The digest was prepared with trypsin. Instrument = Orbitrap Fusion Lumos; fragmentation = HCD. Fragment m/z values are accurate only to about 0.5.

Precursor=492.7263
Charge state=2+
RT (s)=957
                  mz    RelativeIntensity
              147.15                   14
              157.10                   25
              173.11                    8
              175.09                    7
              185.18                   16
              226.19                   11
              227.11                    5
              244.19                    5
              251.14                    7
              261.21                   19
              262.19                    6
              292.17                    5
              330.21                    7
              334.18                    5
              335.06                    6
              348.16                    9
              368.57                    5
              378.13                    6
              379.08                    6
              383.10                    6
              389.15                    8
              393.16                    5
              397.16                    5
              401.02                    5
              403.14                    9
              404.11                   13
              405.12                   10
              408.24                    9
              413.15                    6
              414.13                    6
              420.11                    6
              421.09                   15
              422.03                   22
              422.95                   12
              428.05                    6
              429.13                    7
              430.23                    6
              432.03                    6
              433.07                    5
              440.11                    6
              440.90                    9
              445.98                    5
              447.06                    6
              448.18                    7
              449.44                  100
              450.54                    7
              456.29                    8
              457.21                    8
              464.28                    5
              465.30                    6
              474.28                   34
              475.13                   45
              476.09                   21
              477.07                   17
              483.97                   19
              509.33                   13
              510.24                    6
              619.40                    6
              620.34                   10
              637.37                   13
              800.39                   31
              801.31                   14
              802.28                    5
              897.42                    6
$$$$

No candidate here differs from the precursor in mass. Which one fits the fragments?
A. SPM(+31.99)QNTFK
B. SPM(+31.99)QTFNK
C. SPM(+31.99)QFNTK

B, sequence SPM(+31.99)QTFNK.

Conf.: 90%
Assigned peaks: y1 147.15, a2 157.10, b2 185.18, y2-NH3 244.19, y2 261.21, b3-H2O 330.21, b3 348.16, y3 408.24, a4 448.18, y7++ 449.44, precursor-H2O++ 483.97, y4 509.33, y4 13C 510.24, y5-H2O 619.40, y5-NH3 620.34, y5 637.37, y6 800.39, y6 13C 801.31, y7 897.42